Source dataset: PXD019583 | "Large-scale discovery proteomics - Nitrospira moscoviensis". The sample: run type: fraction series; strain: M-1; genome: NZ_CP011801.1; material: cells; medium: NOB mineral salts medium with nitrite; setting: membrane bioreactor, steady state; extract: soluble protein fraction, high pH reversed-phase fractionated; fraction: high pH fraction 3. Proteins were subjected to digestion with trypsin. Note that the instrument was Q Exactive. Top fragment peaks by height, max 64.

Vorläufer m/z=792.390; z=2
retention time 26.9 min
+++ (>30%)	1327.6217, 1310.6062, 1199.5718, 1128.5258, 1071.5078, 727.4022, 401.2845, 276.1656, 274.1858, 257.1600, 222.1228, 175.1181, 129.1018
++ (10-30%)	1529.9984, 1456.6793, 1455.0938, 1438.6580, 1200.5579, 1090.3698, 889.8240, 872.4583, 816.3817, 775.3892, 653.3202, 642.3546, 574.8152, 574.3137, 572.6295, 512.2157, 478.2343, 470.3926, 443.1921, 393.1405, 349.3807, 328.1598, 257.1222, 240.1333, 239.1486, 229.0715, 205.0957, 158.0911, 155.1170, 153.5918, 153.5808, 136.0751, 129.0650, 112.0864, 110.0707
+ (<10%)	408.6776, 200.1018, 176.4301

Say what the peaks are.
y1 +R (175.1181); y2 +V (274.1858); y5 +SYE (653.3202); y6 +Y (816.3817); y9 +PGT (1071.5078); y10 +G (1128.5258); y11 +A (1199.5718); y12 +Q (1327.6217); b2 +KQ (257.1600); b12 (1310.6062); y1-NH3 (158.0911); y13-NH3 (1438.6580); b2-H2O (239.1486); b2-NH3 (240.1333); internal AG (129.0650); internal QA (200.1018); internal QQ (257.1222); internal QQA (328.1598); Imm-R-NH3 (112.0864); Imm-Y (136.0751)

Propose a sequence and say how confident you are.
{"KQQAGPGTYSYEVR": "secure"}

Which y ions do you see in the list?
y1, y2, y5, y6, y9, y10, y11 and y12.

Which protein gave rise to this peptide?
Uncharacterized protein (NITMOv2_0482, A0A0K2G7J4), residues 126 to 139.